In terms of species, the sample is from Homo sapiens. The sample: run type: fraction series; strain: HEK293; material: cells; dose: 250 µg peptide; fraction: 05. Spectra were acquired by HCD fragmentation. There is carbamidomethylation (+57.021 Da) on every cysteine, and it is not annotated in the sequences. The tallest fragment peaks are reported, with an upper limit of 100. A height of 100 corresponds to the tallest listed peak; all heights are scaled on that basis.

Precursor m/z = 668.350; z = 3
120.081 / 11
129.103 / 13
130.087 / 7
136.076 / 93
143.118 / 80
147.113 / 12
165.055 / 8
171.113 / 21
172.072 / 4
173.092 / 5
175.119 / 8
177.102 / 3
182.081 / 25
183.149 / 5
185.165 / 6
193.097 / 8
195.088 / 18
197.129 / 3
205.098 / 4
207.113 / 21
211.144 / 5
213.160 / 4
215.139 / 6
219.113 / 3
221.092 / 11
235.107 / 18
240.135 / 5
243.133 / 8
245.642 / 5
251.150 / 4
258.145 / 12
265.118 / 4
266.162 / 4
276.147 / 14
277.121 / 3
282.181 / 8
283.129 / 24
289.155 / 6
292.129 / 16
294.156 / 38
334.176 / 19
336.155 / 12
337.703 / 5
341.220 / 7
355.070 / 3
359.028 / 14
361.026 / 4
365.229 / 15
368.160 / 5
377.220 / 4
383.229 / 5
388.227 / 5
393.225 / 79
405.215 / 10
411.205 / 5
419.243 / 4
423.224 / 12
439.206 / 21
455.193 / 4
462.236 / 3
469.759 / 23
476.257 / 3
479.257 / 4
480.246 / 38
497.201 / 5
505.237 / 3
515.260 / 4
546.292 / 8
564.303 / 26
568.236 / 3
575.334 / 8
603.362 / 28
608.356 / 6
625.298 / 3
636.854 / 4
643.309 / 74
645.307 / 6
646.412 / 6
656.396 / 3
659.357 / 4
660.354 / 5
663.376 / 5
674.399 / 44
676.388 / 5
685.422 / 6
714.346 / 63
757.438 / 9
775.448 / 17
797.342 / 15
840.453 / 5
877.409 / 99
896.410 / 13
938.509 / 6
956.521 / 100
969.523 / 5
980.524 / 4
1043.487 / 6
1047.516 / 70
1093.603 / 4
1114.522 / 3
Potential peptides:
1) [Carbamyl]-NLSESLLRGIYAYGFEK - highly likely, 90%
PTMs: carbamylation on the N-terminus
Molecular formula: C91H139N23O28
Monoisotopic mass: 2002.0160 Da
Matched intensity: 58%
Protein match: Eukaryotic initiation factor 4A-I (EIF4A1, P60842)
Taxon: Homo sapiens
Observed mass: 2002.028 Da
Stretches of unproven order: N1-R8, G9-I10, F15-E16
What each peak is:
m/z 120.081: F immonium
m/z 129.103: y1-H2O
m/z 130.087: y1-NH3
m/z 136.076: Y immonium
m/z 143.118: int. GI-CO
m/z 147.113: y1
m/z 171.113: int. GI
m/z 177.102: int. GF-CO
m/z 193.097: int. YG-CO
m/z 205.098: int. GF
m/z 207.113: int. YA-CO
m/z 221.092: int. YG
m/z 235.107: int. YA
m/z 258.145: y2-H2O
m/z 277.121: int. FE
m/z 292.129: int. AYG
m/z 334.176: int. GIY
m/z 368.160: int. YGF
m/z 405.215: y3-H2O
m/z 423.224: y3
m/z 439.206: y7++
m/z 455.193: int. YAYG
m/z 462.236: y4-H2O
m/z 469.759: b8-H2O++
m/z 480.246: y4
m/z 497.201: int. YGFE
m/z 515.260: y9-H2O++
m/z 625.298: y5-H2O
m/z 643.309: y5
m/z 714.346: y6
m/z 877.409: y7
m/z 938.509: b8-H2O
m/z 956.521: b8
m/z 1047.516: y9